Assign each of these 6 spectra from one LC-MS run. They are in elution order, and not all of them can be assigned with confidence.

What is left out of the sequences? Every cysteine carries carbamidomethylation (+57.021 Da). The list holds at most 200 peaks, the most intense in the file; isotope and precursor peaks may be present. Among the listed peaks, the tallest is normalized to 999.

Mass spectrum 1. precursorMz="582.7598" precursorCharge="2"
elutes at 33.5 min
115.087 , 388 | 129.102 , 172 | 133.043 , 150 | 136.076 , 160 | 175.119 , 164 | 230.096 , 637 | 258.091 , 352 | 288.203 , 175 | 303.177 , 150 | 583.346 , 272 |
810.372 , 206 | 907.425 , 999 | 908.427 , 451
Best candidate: PCPGSAYEQR
ID confidence: 90%
Chemical formula: C48H73N15O17S
Matched intensity: 76%
Observed mass: 1163.505 Da
Ion assignments: Imm-C(cam) at 133.043, Imm-Y at 136.076, y1 at 175.119, a2 at 230.096, b2 at 258.091, y2 at 303.177, y7 at 810.372, y8 at 907.425, y8 iso1 at 908.427

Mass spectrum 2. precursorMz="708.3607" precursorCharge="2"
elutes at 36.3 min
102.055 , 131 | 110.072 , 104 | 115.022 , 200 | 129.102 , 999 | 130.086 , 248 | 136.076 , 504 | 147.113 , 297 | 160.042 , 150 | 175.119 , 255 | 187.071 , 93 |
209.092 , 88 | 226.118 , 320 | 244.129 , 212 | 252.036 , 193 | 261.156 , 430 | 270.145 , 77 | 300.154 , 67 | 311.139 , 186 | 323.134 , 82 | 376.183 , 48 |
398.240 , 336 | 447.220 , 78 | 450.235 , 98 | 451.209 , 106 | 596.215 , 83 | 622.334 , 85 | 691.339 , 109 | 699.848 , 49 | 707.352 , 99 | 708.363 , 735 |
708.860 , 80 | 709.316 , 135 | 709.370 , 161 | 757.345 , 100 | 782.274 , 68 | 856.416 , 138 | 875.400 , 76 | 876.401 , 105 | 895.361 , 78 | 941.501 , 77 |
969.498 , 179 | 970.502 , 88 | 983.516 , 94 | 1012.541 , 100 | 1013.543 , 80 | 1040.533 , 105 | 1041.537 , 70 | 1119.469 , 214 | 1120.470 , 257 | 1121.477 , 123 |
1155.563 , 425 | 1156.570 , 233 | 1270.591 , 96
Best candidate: GDEGERIVLADNK
ID confidence: 99%
Chemical formula: C58H98N18O23
Matched intensity: 53%
Observed mass: 1414.707 Da
Ion assignments: Imm-E at 102.055, y1-H2O at 129.102, y1-NH3 at 130.086, y1 at 147.113, y2-NH3 at 244.129, y2 at 261.156, LAD internal at 300.154, y3 at 376.183, y4 at 447.220, y11 2+ at 622.334, parent-NH3 2+ at 699.848, parent 2+ at 708.363, parent 2+ iso1 at 708.860, b7 at 757.345, b8 at 856.416, a9 at 941.501, b9 at 969.498, b9 iso1 at 970.502, a10 at 1012.541, a10 iso1 at 1013.543, b10 at 1040.533, b10 iso1 at 1041.537, b11 at 1155.563, b11 iso1 at 1156.570

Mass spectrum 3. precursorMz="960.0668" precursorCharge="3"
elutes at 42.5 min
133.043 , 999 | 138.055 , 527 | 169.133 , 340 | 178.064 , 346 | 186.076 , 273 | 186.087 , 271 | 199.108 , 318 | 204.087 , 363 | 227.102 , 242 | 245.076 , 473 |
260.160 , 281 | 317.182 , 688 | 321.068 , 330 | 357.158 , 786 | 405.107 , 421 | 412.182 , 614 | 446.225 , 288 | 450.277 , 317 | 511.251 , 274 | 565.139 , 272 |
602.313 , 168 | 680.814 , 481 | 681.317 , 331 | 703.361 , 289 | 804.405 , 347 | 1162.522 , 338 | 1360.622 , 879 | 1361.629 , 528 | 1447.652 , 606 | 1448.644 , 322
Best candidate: DECCPVCPEGQVSPTDDQTTGVEGP(ox)K
ID confidence: 40%
Observed mass: 2877.179 Da
Ion assignments: Imm-C(cam) at 133.043, GQ internal at 186.087, PT internal at 199.108, PE internal at 227.102, b2 at 245.076, y2 at 260.160, y3 at 317.182, CC internal at 321.068, CPV internal at 357.158, b3 at 405.107, PEGQ internal at 412.182, y4 at 446.225, PEGQV internal at 511.251, b4 at 565.139, y6 at 602.313, y13 2+ at 680.814, y13 2+ iso1 at 681.317, y7 at 703.361, y8 at 804.405, y11 at 1162.522, y13 at 1360.622, y13 iso1 at 1361.629, y14 at 1447.652, y14 iso1 at 1448.644

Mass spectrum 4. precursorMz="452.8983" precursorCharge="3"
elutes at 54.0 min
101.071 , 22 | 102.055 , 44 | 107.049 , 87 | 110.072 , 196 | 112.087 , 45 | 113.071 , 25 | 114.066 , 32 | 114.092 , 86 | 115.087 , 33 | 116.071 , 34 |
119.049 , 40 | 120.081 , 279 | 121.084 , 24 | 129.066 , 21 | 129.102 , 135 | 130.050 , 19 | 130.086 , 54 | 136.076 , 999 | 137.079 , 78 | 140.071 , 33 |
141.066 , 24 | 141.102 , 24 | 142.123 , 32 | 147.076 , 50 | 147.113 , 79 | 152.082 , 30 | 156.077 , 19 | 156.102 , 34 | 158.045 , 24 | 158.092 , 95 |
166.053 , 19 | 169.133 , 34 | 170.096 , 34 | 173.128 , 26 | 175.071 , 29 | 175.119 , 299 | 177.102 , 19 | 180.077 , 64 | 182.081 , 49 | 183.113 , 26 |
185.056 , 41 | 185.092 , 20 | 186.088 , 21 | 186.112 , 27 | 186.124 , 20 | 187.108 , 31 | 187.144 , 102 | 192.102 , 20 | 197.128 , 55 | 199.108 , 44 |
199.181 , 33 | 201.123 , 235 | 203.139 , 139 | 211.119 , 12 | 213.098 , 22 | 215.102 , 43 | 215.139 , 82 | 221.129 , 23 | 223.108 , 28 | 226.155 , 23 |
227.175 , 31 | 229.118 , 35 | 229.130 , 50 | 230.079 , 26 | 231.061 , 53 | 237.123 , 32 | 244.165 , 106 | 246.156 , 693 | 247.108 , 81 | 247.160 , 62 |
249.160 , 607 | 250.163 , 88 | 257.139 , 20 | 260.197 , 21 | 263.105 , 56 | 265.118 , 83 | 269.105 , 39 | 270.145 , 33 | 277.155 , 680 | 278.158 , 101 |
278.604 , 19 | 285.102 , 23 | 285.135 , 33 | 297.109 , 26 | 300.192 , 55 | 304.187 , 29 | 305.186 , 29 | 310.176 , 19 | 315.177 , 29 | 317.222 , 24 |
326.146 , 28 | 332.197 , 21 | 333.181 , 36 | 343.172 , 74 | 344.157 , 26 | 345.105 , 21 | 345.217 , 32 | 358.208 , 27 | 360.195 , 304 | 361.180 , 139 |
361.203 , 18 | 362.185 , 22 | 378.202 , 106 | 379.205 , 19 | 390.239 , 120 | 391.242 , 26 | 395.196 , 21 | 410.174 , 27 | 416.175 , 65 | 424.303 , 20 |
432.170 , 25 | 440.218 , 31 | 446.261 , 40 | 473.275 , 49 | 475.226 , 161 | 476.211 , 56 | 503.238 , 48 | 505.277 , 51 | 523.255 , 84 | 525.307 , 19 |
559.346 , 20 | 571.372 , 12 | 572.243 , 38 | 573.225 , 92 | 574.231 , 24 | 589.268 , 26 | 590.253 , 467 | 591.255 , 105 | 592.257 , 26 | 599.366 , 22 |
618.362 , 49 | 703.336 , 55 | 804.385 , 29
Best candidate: IYLYTLNDN(deam)AR
ID confidence: 85%
Could also be: IYLYTLN(deam)DNAR - 10%
Chemical formula: C61H93N15O20
Matched intensity: 58%
Observed mass: 1355.673 Da
Ion assignments (first sequence): Imm-R-NH3 at 112.087, Imm-Y at 136.076, Imm-Y iso1 at 137.079, y1-NH3 at 158.092, y1 at 175.119, TL-CO internal at 187.144, TL-H2O internal at 197.128, TL internal at 215.139, y2-NH3 at 229.130, ND internal at 230.079, DN(deam) internal at 231.061, YT-CO internal at 237.123, y2 at 246.156, YT-H2O internal at 247.108, y2 iso1 at 247.160, a2 at 249.160, a2 iso1 at 250.163, YT internal at 265.118, b2 at 277.155, b2 iso1 at 278.158, y3-H2O at 343.172, y3-NH3 at 344.157, NDN(deam) internal at 345.105, y3 at 361.180, y3 iso1 at 362.185, LYT internal at 378.202, LYT internal iso1 at 379.205, b3 at 390.239, b3 iso1 at 391.242, YLY internal at 440.218, y8-H2O 2+ at 475.226, y4 at 476.211, y5-H2O at 572.243, y5-NH3 at 573.225, y5-NH3 iso1 at 574.231, y5 at 590.253, y5 iso1 at 591.255, y5 iso2 at 592.257, y6 at 703.336, y7 at 804.385

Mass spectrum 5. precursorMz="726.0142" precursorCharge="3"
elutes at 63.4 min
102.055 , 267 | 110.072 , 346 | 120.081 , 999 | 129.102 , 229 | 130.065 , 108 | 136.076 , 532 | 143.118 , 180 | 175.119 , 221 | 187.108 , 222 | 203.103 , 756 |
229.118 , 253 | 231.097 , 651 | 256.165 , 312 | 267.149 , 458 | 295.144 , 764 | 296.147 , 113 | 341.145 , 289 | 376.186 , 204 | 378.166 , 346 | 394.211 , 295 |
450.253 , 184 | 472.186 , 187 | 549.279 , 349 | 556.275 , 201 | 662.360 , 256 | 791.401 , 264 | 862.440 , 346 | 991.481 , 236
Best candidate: AAIIESPGGEMEEAELTSWR
ID confidence: 90%
Chemical formula: C93H146N24O34S
Matched intensity: 28%
Observed mass: 2175.021 Da
Ion assignments: Imm-E at 102.055, y1 at 175.119, b3 at 256.165, PGGE internal at 341.145, PGGEM internal at 472.186, y4 at 549.279, y5 at 662.360, y6 at 791.401, y7 at 862.440, y8 at 991.481

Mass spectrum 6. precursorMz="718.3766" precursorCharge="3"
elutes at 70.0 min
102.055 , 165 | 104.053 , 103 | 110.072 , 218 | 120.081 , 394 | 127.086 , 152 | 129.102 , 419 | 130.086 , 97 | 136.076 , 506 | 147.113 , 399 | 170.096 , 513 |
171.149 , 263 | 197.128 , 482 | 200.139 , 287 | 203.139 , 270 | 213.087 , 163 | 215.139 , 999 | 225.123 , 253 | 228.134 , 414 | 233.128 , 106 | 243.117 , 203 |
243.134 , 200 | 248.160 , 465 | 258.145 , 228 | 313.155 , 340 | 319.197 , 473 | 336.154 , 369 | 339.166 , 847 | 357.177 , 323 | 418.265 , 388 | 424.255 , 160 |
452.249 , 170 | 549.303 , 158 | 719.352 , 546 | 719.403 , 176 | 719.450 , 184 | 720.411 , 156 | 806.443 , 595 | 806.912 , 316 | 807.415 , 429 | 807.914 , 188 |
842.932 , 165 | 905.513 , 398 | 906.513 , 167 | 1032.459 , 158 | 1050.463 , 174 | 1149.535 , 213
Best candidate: EINLAPDSTSVVVSGLMVATK and a sodium ion in place of a proton (+21.982 Da), position not fixed by the fragments
ID confidence: 90%
Observed mass: 2152.108 Da
Ion assignments: a1 at 102.055, Imm-M at 104.053, y1-H2O at 129.102, y1-NH3 at 130.086, y1 at 147.113, IN-CO internal at 200.139, a2 at 215.139, b2-H2O at 225.123, IN internal at 228.134, b2 at 243.134, y2 at 248.160, SGL internal at 258.145, y3 at 319.197, b3-H2O at 339.166, b3 at 357.177, y4 at 418.265, b4-H2O at 452.249, y5 at 549.303, y8 at 806.443, y16 2+ at 806.912, y16 2+ iso1 at 807.415, y16 2+ iso2 at 807.914, y9 at 905.513, y9 iso1 at 906.513, b10-H2O at 1032.459, b10 at 1050.463, b11 at 1149.535

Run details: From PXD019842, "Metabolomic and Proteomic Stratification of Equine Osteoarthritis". Derived from Equus caballus. Conditions of this sample: material: synovial fluid; extract: ProteoMiner depleted. Cleavage enzyme: trypsin. The mass spectrometer used for acquisition was Q Exactive.